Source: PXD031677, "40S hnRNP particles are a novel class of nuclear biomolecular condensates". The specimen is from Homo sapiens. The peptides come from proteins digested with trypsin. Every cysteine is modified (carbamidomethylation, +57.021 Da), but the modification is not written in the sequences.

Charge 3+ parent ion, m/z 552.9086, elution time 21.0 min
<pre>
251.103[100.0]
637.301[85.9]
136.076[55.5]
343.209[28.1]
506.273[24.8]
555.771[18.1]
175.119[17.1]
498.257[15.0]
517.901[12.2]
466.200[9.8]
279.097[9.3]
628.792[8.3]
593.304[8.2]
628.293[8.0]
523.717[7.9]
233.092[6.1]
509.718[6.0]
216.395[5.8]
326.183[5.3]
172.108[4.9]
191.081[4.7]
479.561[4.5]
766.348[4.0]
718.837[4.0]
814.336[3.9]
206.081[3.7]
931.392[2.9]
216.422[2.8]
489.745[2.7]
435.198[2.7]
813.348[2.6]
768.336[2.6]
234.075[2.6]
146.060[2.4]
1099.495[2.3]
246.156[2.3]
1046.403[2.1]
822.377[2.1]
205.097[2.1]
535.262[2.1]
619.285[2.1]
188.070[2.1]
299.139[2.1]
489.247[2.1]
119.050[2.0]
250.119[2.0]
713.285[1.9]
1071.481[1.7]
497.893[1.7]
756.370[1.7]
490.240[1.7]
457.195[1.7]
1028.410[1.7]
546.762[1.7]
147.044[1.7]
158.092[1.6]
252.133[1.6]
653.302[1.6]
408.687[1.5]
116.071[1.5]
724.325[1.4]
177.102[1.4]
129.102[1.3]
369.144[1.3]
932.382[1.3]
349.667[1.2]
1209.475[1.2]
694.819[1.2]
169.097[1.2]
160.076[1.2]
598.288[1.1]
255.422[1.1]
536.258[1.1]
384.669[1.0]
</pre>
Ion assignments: 509.718 y8(2+) | 931.392 b7 | 1046.403 b8 +D | 129.102 y1-18 | 116.071 y2-17(2+) | 593.304 y5-18 | 1028.410 b8-18 | 136.076 Y immonium
Likeliest peptide: VM(ox)YTQYEDESFTK
Confidence in the match: 0.80
Lower-ranked matches: -